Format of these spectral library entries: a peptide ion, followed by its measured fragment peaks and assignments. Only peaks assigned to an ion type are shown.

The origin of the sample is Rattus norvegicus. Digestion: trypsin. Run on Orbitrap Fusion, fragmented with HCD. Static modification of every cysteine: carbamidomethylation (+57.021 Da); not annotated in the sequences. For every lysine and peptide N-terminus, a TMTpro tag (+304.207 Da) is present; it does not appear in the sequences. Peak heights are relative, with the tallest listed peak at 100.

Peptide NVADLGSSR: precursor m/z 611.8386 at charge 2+
158.092	8	y1-NH3
175.119	26	y1
245.124	7	y2-NH3
262.151	4	y2
305.214	4	cleaved tag
332.156	5	y3-NH3
349.183	3	y3
389.178	4	y4-NH3
406.204	6	y4
419.257	14	b1
490.331	4	a2
501.278	5	y5-H2O
502.262	4	y5-NH3
518.326	10	b2
519.288	100	y5
589.363	7	b3
602.833	3	parent-H2O^2+
617.289	3	y6-NH3
634.315	4	y6
704.390	37	b4
705.353	5	y7
804.421	5	y8
817.474	4	b5
874.495	4	b6
Confidence: 0.99